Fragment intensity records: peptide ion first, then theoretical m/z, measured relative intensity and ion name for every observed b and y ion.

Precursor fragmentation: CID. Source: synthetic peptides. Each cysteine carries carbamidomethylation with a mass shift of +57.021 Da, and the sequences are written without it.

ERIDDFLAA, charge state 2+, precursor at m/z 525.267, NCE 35
'161.09','4' [y(2)]
'274.18','1' [y(3)]
'286.15','1' [b(2)]
'315.15','1' [b(5)²⁺]
'388.68','1' [b(6)²⁺]
'399.24','1' [b(3)]
'421.24','1' [y(4)]
'445.22','7' [b(7)²⁺]
'460.75','1' [y(8)²⁺]
'480.74','100' [b(8)²⁺]
'514.26','1' [b(4)]
'536.27','1' [y(5)]
'629.29','2' [b(5)]
'651.30','1' [y(6)]
'764.38','1' [y(7)]
'776.36','3' [b(6)]
'889.44','19' [b(7)]
'920.48','1' [y(8)]
'960.48','2' [b(8)]

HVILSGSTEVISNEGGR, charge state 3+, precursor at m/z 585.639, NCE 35
'175.12','1' [y(1)]
'232.14','7' [y(2)]
'232.15','7' [b(4)²⁺]
'237.13','2' [b(2)]
'266.63','1' [y(5)²⁺]
'275.67','1' [b(5)²⁺]
'289.16','15' [y(3)]
'304.18','1' [b(6)²⁺]
'310.14','1' [y(6)²⁺]
'350.22','2' [b(3)]
'366.69','16' [y(7)²⁺]
'398.22','3' [b(8)²⁺]
'416.22','15' [y(8)²⁺]
'418.20','15' [y(4)]
'462.74','30' [b(9)²⁺]
'463.30','30' [b(4)]
'480.74','5' [y(9)²⁺]
'512.28','74' [b(10)²⁺]
'531.26','2' [y(10)²⁺]
'532.25','45' [y(5)]
'550.33','5' [b(5)]
'568.82','100' [b(11)²⁺]
'574.78','14' [y(11)²⁺]
'603.29','18' [y(12)²⁺]
'607.36','3' [b(6)]
'612.34','59' [b(12)²⁺]
'619.28','91' [y(6)]
'646.81','1' [y(13)²⁺]
'669.36','7' [b(13)²⁺]
'694.39','5' [b(7)]
'703.35','2' [y(14)²⁺]
'732.36','67' [y(7)]
'733.88','45' [b(14)²⁺]
'759.89','1' [y(15)²⁺]
'762.39','18' [b(15)²⁺]
'790.90','2' [b(16)²⁺]
'795.44','7' [b(8)]
'809.43','1' [y(16)²⁺]
'831.43','19' [y(8)]
'924.48','25' [b(9)]
'960.47','3' [y(9)]
'1023.55','25' [b(10)]
'1061.52','1' [y(10)]
'1136.63','2' [b(11)]
'1205.58','1' [y(12)]
'1223.66','1' [b(12)]
'1337.71','1' [b(13)]
'1466.75','1' [b(14)]

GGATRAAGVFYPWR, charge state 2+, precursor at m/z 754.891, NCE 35
'287.14','4' [b(4)]
'293.16','1' [b(7)²⁺]
'361.20','4' [y(2)]
'371.20','4' [b(9)²⁺]
'443.24','18' [b(5)]
'458.25','37' [y(3)]
'462.74','2' [y(7)²⁺]
'498.26','6' [y(8)²⁺]
'514.27','4' [b(6)]
'526.27','3' [b(11)²⁺]
'533.78','1' [y(9)²⁺]
'574.80','4' [b(12)²⁺]
'585.31','8' [b(7)]
'611.83','6' [y(10)²⁺]
'621.31','25' [y(4)]
'642.33','6' [b(8)]
'662.35','9' [y(11)²⁺]
'697.87','6' [y(12)²⁺]
'726.38','12' [y(13)²⁺]
'741.40','18' [b(9)]
'768.38','33' [y(5)]
'867.45','13' [y(6)]
'888.47','35' [b(10)]
'924.47','52' [y(7)]
'995.51','49' [y(8)]
'1051.53','100' [b(11)]
'1066.55','66' [y(9)]
'1148.58','1' [b(12)]
'1222.65','1' [y(10)]
'1323.70','1' [y(11)]
'1334.66','39' [b(13)]

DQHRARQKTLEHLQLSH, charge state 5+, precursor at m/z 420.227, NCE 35
'122.06','1' [y(2)²⁺]
'156.08','13' [y(1)]
'191.08','1' [b(3)²⁺]
'203.43','1' [b(5)³⁺]
'243.11','5' [y(2)]
'244.09','2' [b(2)]
'245.47','1' [y(6)³⁺]
'255.47','1' [b(6)³⁺]
'269.13','2' [b(4)²⁺]
'288.48','1' [y(7)³⁺]
'298.15','1' [b(7)³⁺]
'299.17','16' [y(5)²⁺]
'326.18','4' [y(8)³⁺]
'340.85','10' [b(8)³⁺]
'356.19','17' [y(3)]
'359.86','8' [y(9)³⁺]
'367.70','13' [y(6)²⁺]
'374.54','5' [b(9)³⁺]
'382.70','5' [b(6)²⁺]
'402.56','9' [y(10)³⁺]
'412.23','19' [b(10)³⁺]
'432.22','10' [y(7)²⁺]
'445.25','3' [y(11)³⁺]
'446.73','1' [b(7)²⁺]
'455.24','2' [b(11)³⁺]
'484.25','10' [y(4)]
'488.76','31' [y(8)²⁺]
'497.28','3' [y(12)³⁺]
'500.93','100' [b(12)³⁺]
'510.78','37' [b(8)²⁺]
'520.96','4' [y(13)³⁺]
'537.25','3' [b(4)]
'538.63','15' [b(13)³⁺]
'561.30','3' [b(9)²⁺]
'572.99','1' [y(14)³⁺]
'581.31','11' [b(14)³⁺]
'597.34','5' [y(5)]
'603.34','1' [y(10)²⁺]
'608.29','1' [b(5)]
'619.01','4' [b(15)³⁺]
'661.36','1' [y(16)³⁺]
'667.36','1' [y(11)²⁺]
'682.36','2' [b(11)²⁺]
'734.39','1' [y(6)]
'745.42','1' [y(12)²⁺]
'750.89','1' [b(12)²⁺]
'764.39','1' [b(6)]
'807.43','1' [b(13)²⁺]
'863.44','1' [y(7)]
'928.01','1' [b(15)²⁺]
'971.52','1' [b(16)²⁺]
'976.52','1' [y(8)]
'1077.57','1' [y(9)]

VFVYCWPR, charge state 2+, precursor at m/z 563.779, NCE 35
'175.12','1' [y(1)]
'247.14','47' [b(2)]
'272.17','10' [y(2)]
'309.64','1' [y(4)²⁺]
'346.21','19' [b(3)]
'391.18','1' [y(5)²⁺]
'440.71','16' [y(6)²⁺]
'458.25','15' [y(3)]
'509.28','6' [b(4)]
'514.24','13' [y(7)²⁺]
'618.28','31' [y(4)]
'669.31','6' [b(5)]
'781.35','76' [y(5)]
'855.39','8' [b(6)]
'880.41','100' [y(6)]
'952.44','1' [b(7)]
'1027.48','4' [y(7)]

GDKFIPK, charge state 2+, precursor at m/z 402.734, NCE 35
'147.11','16' [y(1)]
'173.06','10' [b(2)]
'244.17','92' [y(2)]
'281.16','1' [b(5)²⁺]
'301.15','11' [b(3)]
'316.71','72' [y(5)²⁺]
'357.25','23' [y(3)]
'374.22','71' [y(6)²⁺]
'448.22','15' [b(4)]
'504.32','33' [y(4)]
'561.30','100' [b(5)]
'632.41','8' [y(5)]
'658.36','23' [b(6)]

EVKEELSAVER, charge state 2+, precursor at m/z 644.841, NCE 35
'175.12','1' [y(1)]
'229.12','1' [b(2)]
'281.15','1' [y(5)²⁺]
'304.16','10' [y(2)]
'308.15','1' [b(5)²⁺]
'337.70','1' [y(6)²⁺]
'357.21','3' [b(3)]
'402.22','1' [y(7)²⁺]
'403.23','11' [y(3)]
'408.21','1' [b(7)²⁺]
'474.27','21' [y(4)]
'486.26','8' [b(4)]
'493.26','1' [b(9)²⁺]
'530.79','100' [y(9)²⁺]
'557.78','1' [b(10)²⁺]
'561.30','64' [y(5)]
'580.32','67' [y(10)²⁺]
'615.30','5' [b(5)]
'674.38','52' [y(6)]
'728.38','5' [b(6)]
'803.43','77' [y(7)]
'815.41','2' [b(7)]
'886.45','3' [b(8)]
'932.47','80' [y(8)]
'985.52','2' [b(9)]
'1060.56','8' [y(9)]
'1114.56','3' [b(10)]
'1159.63','1' [y(10)]

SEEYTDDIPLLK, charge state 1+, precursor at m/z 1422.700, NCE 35
'470.33','100' [y(4)]
'509.19','2' [b(4)]
'583.42','43' [y(5)]
'698.44','25' [y(6)]
'725.26','2' [b(6)]
'813.47','4' [y(7)]
'840.29','12' [b(7)]
'914.52','7' [y(8)]
'953.37','21' [b(8)]
'1050.43','10' [b(9)]
'1077.58','21' [y(9)]
'1163.51','36' [b(10)]
'1206.63','20' [y(10)]
'1276.59','24' [b(11)]
'1335.67','3' [y(11)]

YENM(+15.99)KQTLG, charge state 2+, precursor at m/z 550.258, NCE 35
'189.12','10' [y(2)]
'290.17','4' [y(3)]
'293.11','22' [b(2)]
'347.18','1' [y(6)²⁺]
'404.21','11' [y(7)²⁺]
'405.68','3' [b(6)²⁺]
'407.16','6' [b(3)]
'418.23','3' [y(4)]
'456.20','40' [b(7)²⁺]
'468.73','5' [y(8)²⁺]
'512.74','100' [b(8)²⁺]
'554.19','3' [b(4)]
'682.29','3' [b(5)]
'693.36','4' [y(6)]
'807.40','38' [y(7)]
'810.35','13' [b(6)]
'911.39','35' [b(7)]
'936.45','1' [y(8)]
'1024.48','1' [b(8)]